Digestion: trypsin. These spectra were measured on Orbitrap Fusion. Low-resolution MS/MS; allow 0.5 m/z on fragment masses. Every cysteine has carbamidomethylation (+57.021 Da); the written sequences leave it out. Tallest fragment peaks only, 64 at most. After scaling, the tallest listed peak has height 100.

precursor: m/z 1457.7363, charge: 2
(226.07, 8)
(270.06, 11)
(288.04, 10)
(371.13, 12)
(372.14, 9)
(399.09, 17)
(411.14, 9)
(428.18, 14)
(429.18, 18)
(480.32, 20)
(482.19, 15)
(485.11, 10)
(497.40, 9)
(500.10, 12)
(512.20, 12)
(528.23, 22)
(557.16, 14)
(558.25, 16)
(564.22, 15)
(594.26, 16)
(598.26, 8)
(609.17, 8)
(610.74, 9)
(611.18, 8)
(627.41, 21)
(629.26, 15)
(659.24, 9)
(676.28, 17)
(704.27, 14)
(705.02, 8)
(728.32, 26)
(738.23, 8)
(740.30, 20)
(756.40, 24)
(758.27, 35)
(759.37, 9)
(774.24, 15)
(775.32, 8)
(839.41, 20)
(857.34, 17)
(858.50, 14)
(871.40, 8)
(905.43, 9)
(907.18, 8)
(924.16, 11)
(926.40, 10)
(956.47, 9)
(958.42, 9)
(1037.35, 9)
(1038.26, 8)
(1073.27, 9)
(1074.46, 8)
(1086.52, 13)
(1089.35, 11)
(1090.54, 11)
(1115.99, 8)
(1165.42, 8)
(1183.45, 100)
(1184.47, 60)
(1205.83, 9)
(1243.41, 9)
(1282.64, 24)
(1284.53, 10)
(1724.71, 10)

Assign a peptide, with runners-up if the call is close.
#1 VVTEGLEEVFSDLTIVPQSDEFGYIK [secure]

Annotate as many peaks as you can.
480.32 [y4], 627.41 [y5], 756.40 [y6], 871.40 [y7], 958.42 [y8], 1086.52 [y9], 1183.45 [y10], 1282.64 [y11], 1724.71 [y15], 429.18 [b4], 728.32 [b7], 857.34 [b8], 956.47 [b9], 411.14 [b4-H2O], 839.41 [b8-H2O], 1184.47 [y10 13C]

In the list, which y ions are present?
y4, y5, y6, y7, y8, y9, y10, y11 and y15.

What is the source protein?
Integrin, beta chain-like (Tery_1890, Q114C8), residues 262 to 287.

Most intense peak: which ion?
The ion at m/z 1183.45 is y10, corresponding to the last 10 residues (PQSDEFGYIK), charge 1+.